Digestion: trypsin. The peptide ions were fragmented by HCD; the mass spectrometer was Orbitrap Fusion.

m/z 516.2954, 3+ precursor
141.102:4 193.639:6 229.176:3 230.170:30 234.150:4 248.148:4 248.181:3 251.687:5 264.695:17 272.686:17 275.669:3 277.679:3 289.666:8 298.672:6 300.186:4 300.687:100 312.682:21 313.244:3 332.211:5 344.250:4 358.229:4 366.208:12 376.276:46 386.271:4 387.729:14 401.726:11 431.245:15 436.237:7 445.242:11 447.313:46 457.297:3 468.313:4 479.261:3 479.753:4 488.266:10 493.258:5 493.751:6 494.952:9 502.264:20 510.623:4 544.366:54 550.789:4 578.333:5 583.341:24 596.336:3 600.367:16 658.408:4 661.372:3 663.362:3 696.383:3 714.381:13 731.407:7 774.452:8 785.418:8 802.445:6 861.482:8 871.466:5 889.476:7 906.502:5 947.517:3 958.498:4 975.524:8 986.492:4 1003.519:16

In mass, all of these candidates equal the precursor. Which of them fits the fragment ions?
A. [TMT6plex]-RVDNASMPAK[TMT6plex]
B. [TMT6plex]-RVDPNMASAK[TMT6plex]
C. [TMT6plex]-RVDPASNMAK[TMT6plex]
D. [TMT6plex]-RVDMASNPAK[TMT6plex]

D
How many b and y ions match? 12 for A, 8 for B, 8 for C and 19 for D.

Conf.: 0.99
Peak identities:
y1 +K[TMT6plex]	376.276
y2 +A	447.313
y3 +P	544.366
y3++	272.686
y4 +N	658.408
y7 +MAS	947.517
b1 +[TMT6plex]-R	386.271
b1++	193.639
b3 +VD	600.367
b3++	300.687
b4 +M	731.407
b4++	366.208
b5 +A	802.445
b5++	401.726
b6 +S	889.476
b6++	445.242
b7 +N	1003.519
b7++	502.264
b8++ +P	550.789
b2-NH3	468.313
b3-NH3	583.341
b4-NH3	714.381
b5-NH3	785.418
b6-H2O	871.466
b6-H2O++	436.237
b7-NH3	986.492
b7-H2O++	493.258
b7-NH3++	493.751
a5	774.452
a6	861.482
a7	975.524
precursor-NH3+++	510.623
intact tag	230.170